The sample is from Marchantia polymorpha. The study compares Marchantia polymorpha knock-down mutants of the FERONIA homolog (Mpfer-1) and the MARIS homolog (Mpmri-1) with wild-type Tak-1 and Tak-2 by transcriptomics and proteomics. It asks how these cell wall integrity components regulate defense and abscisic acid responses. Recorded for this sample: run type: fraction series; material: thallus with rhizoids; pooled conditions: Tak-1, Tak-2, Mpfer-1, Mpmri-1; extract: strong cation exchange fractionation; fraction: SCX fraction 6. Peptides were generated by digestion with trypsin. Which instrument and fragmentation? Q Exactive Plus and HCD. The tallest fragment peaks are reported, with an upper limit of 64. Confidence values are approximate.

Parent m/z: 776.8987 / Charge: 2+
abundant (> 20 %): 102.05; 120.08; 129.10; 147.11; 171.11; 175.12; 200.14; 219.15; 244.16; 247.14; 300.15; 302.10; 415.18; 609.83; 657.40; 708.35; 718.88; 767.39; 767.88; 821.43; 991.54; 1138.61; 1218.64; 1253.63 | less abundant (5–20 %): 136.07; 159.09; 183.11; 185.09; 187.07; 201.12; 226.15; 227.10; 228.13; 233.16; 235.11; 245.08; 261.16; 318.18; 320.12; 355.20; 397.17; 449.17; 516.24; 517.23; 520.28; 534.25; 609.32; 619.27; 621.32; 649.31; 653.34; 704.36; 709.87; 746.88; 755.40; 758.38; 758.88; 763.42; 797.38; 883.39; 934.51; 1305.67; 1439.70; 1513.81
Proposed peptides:
  LGEDFGIISTFEPK, probability 0.99
Modified residues: none
Calculated mass: 1551.7821 Da
Intensity explained: 58%
Cleavages seen: 12 of 13
Peak identities: 102.05 -> imm(E); 120.08 -> imm(F); 129.10 -> y1-H2O; 147.11 -> y1; 171.11 -> b2; 183.11 -> internal IS-H2O; 187.07 -> internal GE; 201.12 -> internal IS; 226.15 -> y2-H2O; 227.10 -> internal EP; 244.16 -> y2; 245.08 -> internal ED; 300.15 -> b3; 302.10 -> internal GED; 318.18 -> internal FGI; 320.12 -> internal DFG; 355.20 -> y3-H2O; 397.17 -> b4-H2O; 415.18 -> b4; 449.17 -> internal GEDF; 520.28 -> y4; 619.27 -> b6; 621.32 -> y5; 708.35 -> y6; 767.88 -> prec-H2O++; 821.43 -> y7; 934.51 -> y8; 991.54 -> y9; 1138.61 -> y10; 1253.63 -> y11; 1439.70 -> y13